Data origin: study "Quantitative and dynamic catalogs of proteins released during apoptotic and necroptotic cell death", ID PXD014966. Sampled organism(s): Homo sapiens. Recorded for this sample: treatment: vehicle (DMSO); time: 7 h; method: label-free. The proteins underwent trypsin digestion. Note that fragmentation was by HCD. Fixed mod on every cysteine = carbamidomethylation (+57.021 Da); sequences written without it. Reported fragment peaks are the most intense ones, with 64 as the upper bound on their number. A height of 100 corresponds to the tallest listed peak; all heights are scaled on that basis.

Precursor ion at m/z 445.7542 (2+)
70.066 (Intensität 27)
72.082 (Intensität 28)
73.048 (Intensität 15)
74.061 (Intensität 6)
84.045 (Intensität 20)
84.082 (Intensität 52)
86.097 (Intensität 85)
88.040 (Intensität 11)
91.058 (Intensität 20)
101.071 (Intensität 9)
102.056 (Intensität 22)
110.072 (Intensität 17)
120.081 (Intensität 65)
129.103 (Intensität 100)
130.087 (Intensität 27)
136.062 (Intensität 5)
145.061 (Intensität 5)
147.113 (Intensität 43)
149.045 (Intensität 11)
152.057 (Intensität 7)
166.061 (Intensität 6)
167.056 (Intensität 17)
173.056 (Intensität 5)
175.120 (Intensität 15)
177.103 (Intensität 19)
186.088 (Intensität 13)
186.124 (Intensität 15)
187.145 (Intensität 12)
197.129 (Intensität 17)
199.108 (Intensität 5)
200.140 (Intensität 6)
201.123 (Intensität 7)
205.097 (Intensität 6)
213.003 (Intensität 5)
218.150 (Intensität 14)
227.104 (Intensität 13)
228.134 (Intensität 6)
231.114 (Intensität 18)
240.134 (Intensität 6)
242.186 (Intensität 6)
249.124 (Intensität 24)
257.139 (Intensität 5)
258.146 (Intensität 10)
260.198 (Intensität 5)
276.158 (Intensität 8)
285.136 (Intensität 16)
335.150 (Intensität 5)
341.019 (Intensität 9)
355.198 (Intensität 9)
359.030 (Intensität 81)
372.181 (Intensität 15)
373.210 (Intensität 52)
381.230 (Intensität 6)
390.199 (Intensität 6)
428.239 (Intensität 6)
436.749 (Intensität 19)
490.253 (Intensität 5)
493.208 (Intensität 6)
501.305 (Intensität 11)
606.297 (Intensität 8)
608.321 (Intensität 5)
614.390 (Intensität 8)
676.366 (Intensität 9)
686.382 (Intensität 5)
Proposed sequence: EFLKPEK
Certainty: near certain
Not ruled out: none
PTMs: none
Molecular formula: C42H67N9O12
Bond coverage: 6 of 6
Organism: Homo sapiens
Residues whose order the peaks leave open: none
Identified fragments:
70.066	immonium P
84.045	immonium E-H2O
84.082	immonium K-NH3
86.097	immonium L/I
102.056	a1
120.081	immonium F
129.103	y1-H2O
130.087	y1-NH3
147.113	y1
249.124	a2
258.146	y2-H2O
276.158	y2
355.198	y3-H2O
373.210	y3
381.230	y6(2+)
436.749	precursor-H2O(2+)
501.305	y4
614.390	y5